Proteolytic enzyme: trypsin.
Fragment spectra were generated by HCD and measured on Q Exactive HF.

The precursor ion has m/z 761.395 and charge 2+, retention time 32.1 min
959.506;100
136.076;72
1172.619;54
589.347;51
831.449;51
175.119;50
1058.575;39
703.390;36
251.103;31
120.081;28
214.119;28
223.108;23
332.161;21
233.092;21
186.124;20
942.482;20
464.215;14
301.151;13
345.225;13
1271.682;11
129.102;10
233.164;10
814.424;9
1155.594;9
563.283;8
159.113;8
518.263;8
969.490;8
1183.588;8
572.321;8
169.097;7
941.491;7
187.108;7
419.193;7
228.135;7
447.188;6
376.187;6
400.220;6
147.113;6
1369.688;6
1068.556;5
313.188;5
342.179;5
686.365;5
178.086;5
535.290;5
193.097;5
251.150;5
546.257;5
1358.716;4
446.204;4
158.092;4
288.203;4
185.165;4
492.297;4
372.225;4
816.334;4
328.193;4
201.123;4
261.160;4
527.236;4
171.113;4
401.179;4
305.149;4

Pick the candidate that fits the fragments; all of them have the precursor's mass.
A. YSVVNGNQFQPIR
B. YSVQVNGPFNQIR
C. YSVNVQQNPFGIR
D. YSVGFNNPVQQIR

C, namely YSVNVQQNPFGIR. b and y ions that find a matching peak: 8 for A, 7 for B, 15 for C and 6 for D.

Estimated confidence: 99%
Annotation: {"120.081": "F immonium", "136.076": "Y immonium", "158.092": "y1-NH3+", "159.113": "int SV-CO", "169.097": "int SV-H2O", "171.113": "int GI", "175.119": "y1+", "186.124": "int VN-CO", "187.108": "int SV", "214.119": "int VN", "223.108": "a2+", "228.135": "int VQ", "233.092": "b2-H2O+", "251.103": "b2+", "288.203": "y2+", "301.151": "int SVN", "313.188": "int VNV", "332.161": "b3-H2O+", "342.179": "int NVQ", "345.225": "y3+", "400.220": "int SVNV", "446.204": "b4-H2O+", "447.188": "b4-NH3+", "464.215": "b4+", "492.297": "y4+", "535.290": "a5+", "546.257": "b5-NH3+", "563.283": "b5+", "572.321": "y5-NH3+", "589.347": "y5+", "686.365": "y6-NH3+", "703.390": "y6+", "814.424": "y7-NH3+", "831.449": "y7+", "942.482": "y8-NH3+", "959.506": "y8+", "1058.575": "y9+", "1155.594": "y10-NH3+", "1172.619": "y10+", "1271.682": "y11+", "1358.716": "y12+"}